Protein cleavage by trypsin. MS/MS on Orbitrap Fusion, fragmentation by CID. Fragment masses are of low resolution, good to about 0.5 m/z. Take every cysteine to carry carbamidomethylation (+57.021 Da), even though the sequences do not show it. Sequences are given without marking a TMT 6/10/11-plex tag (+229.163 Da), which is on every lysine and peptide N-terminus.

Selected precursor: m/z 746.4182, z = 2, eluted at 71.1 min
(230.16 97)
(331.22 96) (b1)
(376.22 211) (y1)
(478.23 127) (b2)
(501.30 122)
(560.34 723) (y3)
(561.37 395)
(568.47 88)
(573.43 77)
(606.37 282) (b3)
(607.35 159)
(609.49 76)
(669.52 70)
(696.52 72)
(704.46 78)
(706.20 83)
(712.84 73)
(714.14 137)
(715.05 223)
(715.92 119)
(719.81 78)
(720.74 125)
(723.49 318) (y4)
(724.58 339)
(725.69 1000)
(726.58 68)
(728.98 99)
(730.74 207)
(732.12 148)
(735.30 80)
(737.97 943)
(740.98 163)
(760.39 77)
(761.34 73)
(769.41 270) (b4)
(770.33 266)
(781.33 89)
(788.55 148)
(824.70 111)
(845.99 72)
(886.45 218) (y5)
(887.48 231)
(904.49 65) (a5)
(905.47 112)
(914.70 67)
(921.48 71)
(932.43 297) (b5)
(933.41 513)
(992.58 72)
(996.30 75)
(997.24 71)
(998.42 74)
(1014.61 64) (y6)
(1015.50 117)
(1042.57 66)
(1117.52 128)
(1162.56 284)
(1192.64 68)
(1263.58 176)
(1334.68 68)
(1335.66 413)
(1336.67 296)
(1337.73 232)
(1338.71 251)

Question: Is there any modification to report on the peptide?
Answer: None to report.

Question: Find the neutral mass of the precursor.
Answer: Subtract 1.00728 from the m/z and multiply the result by 2: 1490.822 Da.

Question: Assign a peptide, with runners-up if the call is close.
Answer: TFQYYPSK [0.99]